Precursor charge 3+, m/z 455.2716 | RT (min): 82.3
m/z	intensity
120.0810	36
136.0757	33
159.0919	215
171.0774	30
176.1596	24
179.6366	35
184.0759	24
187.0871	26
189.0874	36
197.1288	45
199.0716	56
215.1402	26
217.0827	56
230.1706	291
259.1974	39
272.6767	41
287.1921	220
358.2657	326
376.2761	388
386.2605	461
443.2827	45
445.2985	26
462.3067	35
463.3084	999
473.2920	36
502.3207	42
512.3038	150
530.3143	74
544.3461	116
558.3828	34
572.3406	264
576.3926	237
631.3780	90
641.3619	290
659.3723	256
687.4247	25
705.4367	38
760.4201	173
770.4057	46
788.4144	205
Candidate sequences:
- [TMT6plex]-GVWSELSK[TMT6plex] (high)
PTMs: a TMT 6/10/11-plex tag on the N-terminus and a TMT 6/10/11-plex tag on K8; Formula: C57[13C]8H104N12[15N]2O17; Calculated mass: 1362.7913 Da; Bonds covered: 7 of 7; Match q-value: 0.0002; Protein: Cytoplasmic dynein 1 heavy chain 1 (DYNC1H1, Q14204); Location: 1331-1338; Species: Homo sapiens; Measured neutral mass: 1362.793 Da
Fragment ions: y1 at 376.28, y2 at 463.31, y3 at 576.39, y4 at 705.44, b1 at 287.19, b2 at 386.26, b3 at 572.34, b4 at 659.37, b5 at 788.41, y2-18 at 445.30, y3-18 at 558.38, y4-18 at 687.42, b4-18 at 641.36, b5-18 at 770.41, a1 at 259.20, a2 at 358.27, a3 at 544.35, a4 at 631.38, a5 at 760.42, int. SE-28 at 189.09, int. SE-18 at 199.07, int. SE at 217.08, immonium W at 159.09, whole tag at 230.17

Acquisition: Sample origin: Homo sapiens. Sample details: strain: HUDEP2; material: cells; mixed conditions: wild type and HBB knockout. The protein sample was treated with trypsin for digestion. Instrument: LTQ Orbitrap; fragmentation: HCD.